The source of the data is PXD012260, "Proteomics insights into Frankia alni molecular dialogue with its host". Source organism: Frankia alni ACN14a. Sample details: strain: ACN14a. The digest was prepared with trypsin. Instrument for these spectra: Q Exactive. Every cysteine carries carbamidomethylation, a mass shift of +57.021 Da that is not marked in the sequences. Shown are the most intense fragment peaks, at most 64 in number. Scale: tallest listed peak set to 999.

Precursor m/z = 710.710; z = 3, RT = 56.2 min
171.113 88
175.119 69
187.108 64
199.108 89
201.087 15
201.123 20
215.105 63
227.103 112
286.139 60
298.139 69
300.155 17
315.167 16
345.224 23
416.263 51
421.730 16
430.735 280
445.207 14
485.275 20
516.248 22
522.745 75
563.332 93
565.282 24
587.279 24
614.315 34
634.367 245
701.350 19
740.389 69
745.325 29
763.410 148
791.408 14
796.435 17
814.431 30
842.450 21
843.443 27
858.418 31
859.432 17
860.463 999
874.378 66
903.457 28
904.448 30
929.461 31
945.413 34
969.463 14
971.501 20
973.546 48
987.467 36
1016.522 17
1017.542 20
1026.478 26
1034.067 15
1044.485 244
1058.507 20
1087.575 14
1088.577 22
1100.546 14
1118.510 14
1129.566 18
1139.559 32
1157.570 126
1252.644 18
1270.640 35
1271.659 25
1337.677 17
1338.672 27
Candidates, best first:
#1 VAEGKESLDDLLPEAFAAVR (high, 99%)
Formula: C94H152N24O32 | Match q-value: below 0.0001 | Residues whose order the peaks leave open: V1-A2, G4-K5, A18-V19
Peak labels: 860.463 (y8), 430.735 (y8++), 634.367 (y6), 1044.485 (b10), 763.410 (y7), 1157.570 (b11), 227.103 (internal-PE), 563.332 (y5), 199.108 (internal-PE-CO), 171.113 (b2), 522.745 (b10++), 298.139 (internal-PEA), 175.119 (y1), 416.263 (y4), 973.546 (y9), 614.315 (b6), 1139.559 (b11-H2O), 929.461 (b9), 814.431 (b8), 843.443 (y8-NH3), 1026.478 (b10-H2O), 587.279 (internal-PEAFAA), 345.224 (y3), 842.450 (y8-H2O), 201.123 (internal-SL), 971.501 (y18-H2O++), 485.275 (b5), 701.350 (b7), 1252.644 (b12-H2O), 300.155 (b3), 421.730 (y8-H2O++), 315.167 (internal-EGK), 201.087 (internal-AE), 445.207 (internal-PEAF)
Likely also present: DVAMVFQSYALYPHMTVR [z=3] - 286.139 (b3), 516.248 (b5), 740.389 (y6), 903.457 (y7), 1087.575 (y9), 1337.677 (y11)